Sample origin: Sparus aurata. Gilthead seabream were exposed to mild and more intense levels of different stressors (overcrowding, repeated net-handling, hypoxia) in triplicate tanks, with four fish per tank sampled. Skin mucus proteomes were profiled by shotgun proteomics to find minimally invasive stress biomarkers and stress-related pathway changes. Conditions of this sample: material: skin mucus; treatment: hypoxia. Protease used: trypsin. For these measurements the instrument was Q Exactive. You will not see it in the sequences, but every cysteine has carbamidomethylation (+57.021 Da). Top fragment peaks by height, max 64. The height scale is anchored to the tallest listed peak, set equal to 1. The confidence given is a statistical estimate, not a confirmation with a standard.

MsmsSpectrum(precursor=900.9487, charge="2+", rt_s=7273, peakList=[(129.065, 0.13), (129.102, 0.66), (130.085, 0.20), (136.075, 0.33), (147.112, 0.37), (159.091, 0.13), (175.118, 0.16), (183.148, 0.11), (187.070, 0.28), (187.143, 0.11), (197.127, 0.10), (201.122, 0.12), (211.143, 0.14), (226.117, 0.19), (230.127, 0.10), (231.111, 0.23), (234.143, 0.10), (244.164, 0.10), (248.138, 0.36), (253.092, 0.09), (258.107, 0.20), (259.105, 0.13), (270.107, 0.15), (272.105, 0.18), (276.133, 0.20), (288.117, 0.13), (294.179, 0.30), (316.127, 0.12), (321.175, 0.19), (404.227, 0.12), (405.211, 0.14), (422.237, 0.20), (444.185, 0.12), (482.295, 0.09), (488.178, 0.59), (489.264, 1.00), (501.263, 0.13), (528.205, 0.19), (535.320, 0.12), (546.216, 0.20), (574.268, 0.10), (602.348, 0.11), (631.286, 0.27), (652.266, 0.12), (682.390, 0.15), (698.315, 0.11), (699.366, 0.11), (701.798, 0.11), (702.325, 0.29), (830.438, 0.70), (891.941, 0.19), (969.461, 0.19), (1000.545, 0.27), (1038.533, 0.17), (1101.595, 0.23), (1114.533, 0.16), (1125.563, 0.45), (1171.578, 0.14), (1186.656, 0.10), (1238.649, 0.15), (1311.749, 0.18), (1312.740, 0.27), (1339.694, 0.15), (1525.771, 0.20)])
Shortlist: {"QFGETLSNNQFLQFK": "99%"}
Modifications: none | Molecular formula: C82H121N21O25 | Calculated monoisotopic mass: 1799.8842 Da | Explained intensity: 37% | Cleavages seen: 10 of 14 | From protein: Isobutyryl-CoA dehydrogenase, mitochondrial (ACAD8, A0A671WP00) | Location: 307-321 | Organism: Sparus aurata | Observed mass: 1799.883 Da
Annotation: 129.102 is y1-18; 130.085 is y1-17; 147.112 is y1; 248.138 is a2; 259.105 is b2-17; 270.107 is internal-GET-18; 276.133 is b2; 288.117 is internal-GET; 294.179 is y2; 316.127 is b3-17; 404.227 is y3-18; 405.211 is y3-17; 422.237 is y3; 444.185 is b4-18; 535.320 is y4; 546.216 is b5-17; 682.390 is y5; 891.941 is prec-18^2; 1038.533 is y8; 1125.563 is y9; 1238.649 is y10; 1339.694 is y11; 1525.771 is y13